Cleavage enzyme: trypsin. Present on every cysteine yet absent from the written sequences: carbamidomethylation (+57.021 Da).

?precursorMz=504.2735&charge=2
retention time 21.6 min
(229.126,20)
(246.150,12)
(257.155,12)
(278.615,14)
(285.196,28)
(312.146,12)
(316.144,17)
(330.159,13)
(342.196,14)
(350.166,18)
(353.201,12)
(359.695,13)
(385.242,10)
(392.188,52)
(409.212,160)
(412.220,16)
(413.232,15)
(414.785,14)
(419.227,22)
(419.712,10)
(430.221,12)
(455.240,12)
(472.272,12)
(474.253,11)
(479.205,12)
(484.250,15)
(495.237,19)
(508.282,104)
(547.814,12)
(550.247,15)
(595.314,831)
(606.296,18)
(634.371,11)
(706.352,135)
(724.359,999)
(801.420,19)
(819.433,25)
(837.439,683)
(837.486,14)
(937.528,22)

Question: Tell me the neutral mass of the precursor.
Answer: Result 1006.532 Da; calc: (m/z − 1.00728) × 2.

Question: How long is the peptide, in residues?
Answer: Residues: 9.

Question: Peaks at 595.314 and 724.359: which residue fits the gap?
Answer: They sit 129.045 apart, and that matches glutamate (E) (residue mass 129.043).

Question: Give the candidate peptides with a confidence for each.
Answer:
1. AVIESVYAR, 0.99

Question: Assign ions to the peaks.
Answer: {"229.126": "y2-NH3", "246.150": "y2", "342.196": "int VIE", "350.166": "int SVY", "385.242": "a4", "392.188": "y3-NH3", "409.212": "y3", "413.232": "b4", "419.227": "y7++", "479.205": "int ESVY", "508.282": "y4", "595.314": "y5", "706.352": "y6-H2O", "724.359": "y6", "819.433": "y7-H2O", "837.439": "y7"}

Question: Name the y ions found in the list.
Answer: y2, y3, y4, y5, y6 and y7.

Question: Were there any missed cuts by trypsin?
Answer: None were missed.

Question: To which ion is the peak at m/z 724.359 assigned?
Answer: m/z 724.359 is labelled y6, which refers to the last 6 residues (ESVYAR), charge 1+.